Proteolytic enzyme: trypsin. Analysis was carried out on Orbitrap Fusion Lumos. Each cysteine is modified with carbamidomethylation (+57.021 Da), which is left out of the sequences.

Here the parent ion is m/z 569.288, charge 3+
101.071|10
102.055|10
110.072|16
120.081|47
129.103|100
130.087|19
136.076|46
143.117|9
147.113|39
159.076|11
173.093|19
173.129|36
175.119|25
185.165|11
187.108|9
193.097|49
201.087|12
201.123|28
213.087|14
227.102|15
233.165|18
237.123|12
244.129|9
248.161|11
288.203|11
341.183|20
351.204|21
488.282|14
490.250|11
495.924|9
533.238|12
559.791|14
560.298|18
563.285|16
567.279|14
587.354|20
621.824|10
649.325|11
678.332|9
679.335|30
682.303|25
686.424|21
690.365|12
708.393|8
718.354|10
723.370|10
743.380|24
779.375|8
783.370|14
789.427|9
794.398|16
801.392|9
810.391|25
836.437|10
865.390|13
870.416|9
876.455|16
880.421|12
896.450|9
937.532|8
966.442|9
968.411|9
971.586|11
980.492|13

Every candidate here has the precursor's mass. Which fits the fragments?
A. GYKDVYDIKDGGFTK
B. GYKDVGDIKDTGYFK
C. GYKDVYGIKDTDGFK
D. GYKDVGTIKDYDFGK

C fits best.

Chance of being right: 99%
Explained peaks:
147.113  y1
351.204  y3
567.279  y5
682.303  y6
810.391  y7
980.492  y9
621.824  y11 2+
679.335  y12 2+
743.380  y13 2+
495.924  y13 3+
563.285  b5
783.370  b7
896.450  b8
678.332  b12 2+
129.103  y1-H2O
130.087  y1-NH3
193.097  a2
120.081  imm. F
136.076  imm. Y